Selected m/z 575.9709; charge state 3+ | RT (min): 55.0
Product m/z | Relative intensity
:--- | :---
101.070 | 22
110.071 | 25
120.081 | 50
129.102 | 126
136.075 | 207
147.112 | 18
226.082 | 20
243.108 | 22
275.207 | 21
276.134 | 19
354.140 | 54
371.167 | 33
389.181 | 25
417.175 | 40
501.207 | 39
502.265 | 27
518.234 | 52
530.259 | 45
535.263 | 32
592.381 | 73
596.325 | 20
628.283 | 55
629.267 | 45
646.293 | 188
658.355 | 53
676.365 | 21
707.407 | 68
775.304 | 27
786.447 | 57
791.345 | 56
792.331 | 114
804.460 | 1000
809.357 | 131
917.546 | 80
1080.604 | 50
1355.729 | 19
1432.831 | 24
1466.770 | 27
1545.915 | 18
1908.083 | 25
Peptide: QNQFQYLPDGFLKK 99%
Calculated monoisotopic mass: 1724.8886 Da | Error: +1.3 ppm | Matched intensity: 93% | Backbone bonds with an ion: 10 of 13 | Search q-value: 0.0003 | From protein: Transforming growth factor beta activator LRRC33 (NRROS, Q3ZBI5) | Organism: Bos taurus | Observed mass: 1724.891 Da
Peaks accounted for:
| m/z | ion |
|---|---|
| 101.070 | a1 |
| 120.081 | immonium F |
| 129.102 | y1-18 |
| 136.075 | immonium Y |
| 147.112 | y1 |
| 226.082 | b2-17 |
| 243.108 | b2 |
| 275.207 | y2 |
| 276.134 | QF internal |
| 354.140 | b3-17 |
| 371.167 | b3 |
| 417.175 | PDGF internal |
| 501.207 | b4-17 |
| 502.265 | QYLP internal |
| 518.234 | b4 |
| 530.259 | PDGFL internal |
| 592.381 | y5 |
| 596.325 | y10-17^2+ |
| 628.283 | b5-18 |
| 629.267 | b5-17 |
| 646.293 | b5 |
| 658.355 | PDGFLK internal |
| 707.407 | y6 |
| 786.447 | y7-18 |
| 791.345 | b6-18 |
| 792.331 | b6-17 |
| 804.460 | y7 |
| 809.357 | b6 |
| 917.546 | y8 |
| 1080.604 | y9 |
| 1355.729 | y11 |
| 1466.770 | y12-17 |

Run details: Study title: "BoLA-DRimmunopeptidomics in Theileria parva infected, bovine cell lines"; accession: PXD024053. Sample source (organism): Bos taurus. Immunopeptidomics of Theileria parva-infected bovine lymphocyte cell lines with defined BoLA genotypes, to identify parasite peptides presented by BoLA-I and BoLA-DR as candidate T-cell antigens. These runs hold BoLA-DR (ILA-21) eluted peptides from individual cell lines, split into pooled odd and even HPLC fractions. Protease treatment was omitted before the peptides were measured.